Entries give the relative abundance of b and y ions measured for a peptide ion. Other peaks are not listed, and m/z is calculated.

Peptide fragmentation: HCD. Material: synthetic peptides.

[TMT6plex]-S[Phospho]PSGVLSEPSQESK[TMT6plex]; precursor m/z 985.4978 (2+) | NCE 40
376.276 619 y1
397.169 599 b1
463.308 599 y2
592.350 230 y3
638.275 30 b4
720.409 100 y4
737.343 80 b5
807.441 110 y5
850.427 40 b6
904.494 999 y6
1033.536 90 y7
1120.568 210 y8
1233.652 130 y9
1573.827 70 y13

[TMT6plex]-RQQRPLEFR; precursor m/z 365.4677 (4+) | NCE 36
175.119 919 y1
193.639 130 b1++
226.119 40 y3++
257.669 110 b2++
266.835 30 b4+++
299.186 30 b5+++
321.698 340 b3++
322.187 999 y2
331.187 60 y5++
336.880 30 b6+++
386.271 100 b1
409.238 60 y6++
428.917 50 b8+++
451.230 519 y3
473.267 100 y7++
514.330 60 b2
537.296 90 y8++
564.314 350 y4
642.388 140 b3
661.367 519 y5

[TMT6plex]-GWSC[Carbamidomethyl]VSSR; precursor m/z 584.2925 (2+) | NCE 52
175.119 999 y1
262.151 160 y2
287.192 649 b1
349.183 120 y3
448.251 90 y4
473.271 549 b2
560.303 549 b3
608.282 50 y5
695.314 60 y6
720.334 220 b4

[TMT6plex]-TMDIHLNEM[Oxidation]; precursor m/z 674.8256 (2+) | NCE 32
166.053 90 y1
295.096 50 y2
331.218 30 b1
409.139 80 y3
414.218 619 b5++
462.258 30 b2
470.760 170 b6++
522.223 40 y4
527.781 300 b7++
577.285 999 b3
592.303 210 b8++
659.282 40 y5
690.369 959 b4
772.366 30 y6
827.428 410 b5
940.512 110 b6
1054.555 30 b7
1183.598 10 b8

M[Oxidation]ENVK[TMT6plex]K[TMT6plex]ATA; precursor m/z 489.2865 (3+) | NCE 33
191.103 160 y2
277.085 230 b2
391.128 110 b3
488.831 699 y5++
538.366 490 y6++
595.387 999 y7++
602.860 80 b6++
619.398 310 y4
638.378 100 b7++
659.908 280 y8++

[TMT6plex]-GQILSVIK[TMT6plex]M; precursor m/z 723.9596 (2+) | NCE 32
415.250 400 b2
507.316 400 y2
528.334 400 b3
620.400 400 y3
641.418 400 b4
649.434 999 b8++
728.450 400 b5
806.501 599 y5
827.519 400 b6
919.585 400 y6
940.603 400 b7
1032.669 200 y7

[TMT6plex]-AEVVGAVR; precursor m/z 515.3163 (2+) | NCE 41
175.119 989 y1
274.187 50 y2
301.207 190 b1
345.224 40 y3
402.246 210 y4
430.250 549 b2
501.314 280 y5
529.318 629 b3
600.383 320 y6
628.387 260 b4
685.408 999 b5
729.425 180 y7
756.445 609 b6

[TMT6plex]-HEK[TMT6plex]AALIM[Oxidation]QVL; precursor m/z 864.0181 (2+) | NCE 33
132.102 30 y1
231.170 40 y2
359.229 40 y3
367.229 80 b1
496.272 70 b2
498.306 270 b5++
506.264 40 y4
554.848 609 b6++
611.390 719 b7++
684.907 470 b8++
748.937 999 b9++
798.471 659 b10++
853.530 40 b3
924.567 40 b4
995.604 80 b5
1108.688 120 b6
1221.772 110 b7
1231.765 20 y9
1360.807 10 y10
1368.807 30 b8

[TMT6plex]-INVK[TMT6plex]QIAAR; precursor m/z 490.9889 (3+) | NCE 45
175.119 899 y1
246.156 100 y2
317.193 130 y3
343.254 300 b1
430.277 130 y4
457.315 999 b4++
458.301 150 y6++
507.835 170 y7++
521.345 569 b5++
556.366 180 b3
558.336 120 y5
564.856 110 y8++
577.887 130 b6++
613.405 80 b7++
915.594 60 y6
1014.662 30 y7
1128.705 70 y8

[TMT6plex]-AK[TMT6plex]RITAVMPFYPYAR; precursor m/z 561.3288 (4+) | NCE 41
175.119 340 y1
246.156 90 y2
253.640 140 y4++
272.194 20 b3+++
329.736 10 b2++
335.171 10 y5++
343.571 50 b5+++
367.250 150 b6+++
400.273 250 b7+++
407.787 30 b3++
409.219 220 y3
443.953 310 b8+++
457.232 10 y7++
476.304 90 b9+++
506.272 999 y4
514.853 120 b5++
525.327 10 b10+++
550.371 480 b6++
599.905 739 b7++
665.426 519 b8++
669.336 260 y5
713.952 120 b9++
787.486 70 b10++
816.404 100 y6
913.457 120 y7
1099.735 10 b6
1198.804 10 b7
1329.844 10 b8

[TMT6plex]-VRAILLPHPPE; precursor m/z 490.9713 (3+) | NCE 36
148.060 20 y1
243.174 30 b2++
245.113 959 y2
278.692 30 b3++
335.234 70 b4++
342.166 999 y3
391.776 190 b5++
448.318 879 b6++
496.845 959 b7++
565.374 320 b8++
669.461 40 b4
782.545 130 b5
895.629 430 b6
992.682 30 b7

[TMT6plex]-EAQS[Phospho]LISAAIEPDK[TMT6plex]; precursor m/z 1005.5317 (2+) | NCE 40
359.213 539 b1
376.276 999 y1
430.250 340 b2
491.303 50 y2
558.308 220 b3
588.355 809 y3
717.398 160 y4
830.482 50 y5
901.519 70 y6
972.556 40 y7
1059.588 90 y8
1172.672 40 y9